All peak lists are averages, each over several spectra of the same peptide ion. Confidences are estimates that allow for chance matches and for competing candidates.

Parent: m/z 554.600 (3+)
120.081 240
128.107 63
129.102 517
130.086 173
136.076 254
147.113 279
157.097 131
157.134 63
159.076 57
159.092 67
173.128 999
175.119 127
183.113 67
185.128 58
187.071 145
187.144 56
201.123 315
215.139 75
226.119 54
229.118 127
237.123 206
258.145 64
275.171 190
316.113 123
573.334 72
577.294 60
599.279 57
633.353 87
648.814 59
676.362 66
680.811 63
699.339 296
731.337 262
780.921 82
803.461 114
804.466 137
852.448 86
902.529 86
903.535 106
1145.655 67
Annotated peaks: {"y1 +K": 147.113, "y3 +GA": 275.171, "y10^2": 599.279, "y11^2 +Y": 680.811, "y12^2 +T": 731.337, "b2 +TV": 201.123, "y1-18": 129.102, "y1-17": 130.086, "y3-17": 258.145, "y11-64^2": 648.814, "y12-64^2": 699.339, "b2-18": 183.113, "a2": 173.128, "F immonium": 120.081, "Y immonium": 136.076}
Putative IDs: {"TVTYDFERLM[Oxidation]DGAK": "90%"}
Molecular formula: C72H112N18O25S; Protein: Isocitrate dehydrogenase [NADP] (icd, P08200)

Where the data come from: The biological source of the sample is Escherichia coli. The experiment used HCD for fragmentation.